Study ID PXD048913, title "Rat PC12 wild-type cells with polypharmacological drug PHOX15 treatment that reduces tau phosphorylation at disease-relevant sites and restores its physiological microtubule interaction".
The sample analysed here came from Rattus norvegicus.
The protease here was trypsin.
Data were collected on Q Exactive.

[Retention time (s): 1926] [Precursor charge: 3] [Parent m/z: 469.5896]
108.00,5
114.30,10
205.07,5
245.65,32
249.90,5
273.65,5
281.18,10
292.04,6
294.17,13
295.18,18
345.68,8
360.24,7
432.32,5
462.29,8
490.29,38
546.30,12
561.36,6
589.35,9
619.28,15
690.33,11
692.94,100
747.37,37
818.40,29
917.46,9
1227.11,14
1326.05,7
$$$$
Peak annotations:
360.24	y3
546.30	y5
273.65	y5++
345.68	y7++
747.37	y8
818.40	y9
294.17	b2
490.29	b4
245.65	b4++
589.35	b5
295.18	b5++
462.29	a4
561.36	a5
Interpretation: RHPVVAGGSGEGRK
Confidence: almost certain
Elemental formula: C58H99N23O18 | Mass error: -4.9 ppm | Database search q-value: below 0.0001 | Measured neutral mass: 1405.747 Da